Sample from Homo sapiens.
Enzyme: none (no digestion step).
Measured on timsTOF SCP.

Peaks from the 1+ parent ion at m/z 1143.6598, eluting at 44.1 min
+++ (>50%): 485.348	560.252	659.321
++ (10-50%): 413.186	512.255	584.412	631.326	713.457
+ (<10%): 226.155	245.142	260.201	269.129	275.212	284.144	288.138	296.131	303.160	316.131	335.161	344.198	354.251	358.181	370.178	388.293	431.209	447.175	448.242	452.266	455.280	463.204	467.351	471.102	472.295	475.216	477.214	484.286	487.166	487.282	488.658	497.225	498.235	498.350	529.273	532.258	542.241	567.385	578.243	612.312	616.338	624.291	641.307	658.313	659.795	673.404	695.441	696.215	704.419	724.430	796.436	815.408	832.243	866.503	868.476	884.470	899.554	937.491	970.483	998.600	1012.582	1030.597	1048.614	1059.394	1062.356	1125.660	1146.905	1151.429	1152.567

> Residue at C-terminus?
The residue is leucine or isoleucine (L/I).

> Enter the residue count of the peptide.
The peptide is 9 residues long.

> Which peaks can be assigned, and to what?
485.348 y(4) | 659.321 b(5) | 560.252 b(4) | 631.326 a(5) | 512.255 internal PWEV | 413.186 internal PWE | 584.412 y(5) | 713.457 y(6) | 431.209 b(3) | 884.470 b(7) | 388.293 y(3) | 542.241 b(4)-H2O | 1125.660 precursor-H2O | 354.251 internal PKK | 641.307 b(5)-H2O | 532.258 a(4) | 284.144 internal PW | 695.441 y(6)-H2O | 288.138 internal WE-CO | 226.155 internal PK | 260.201 y(2) | 316.131 internal WE | 567.385 y(5)-NH3

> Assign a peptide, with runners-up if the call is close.
FPWEVPKKL (confidence 0.99)

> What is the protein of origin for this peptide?
S-adenosylmethionine synthase isoform type-2 (MAT2A, P31153), residues 385 to 393.

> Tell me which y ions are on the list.
y2, y3, y4, y5 and y6.

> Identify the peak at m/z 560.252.
The signal at m/z 560.252 corresponds to b(4), namely the first 4 residues (FPWE), charge 1+.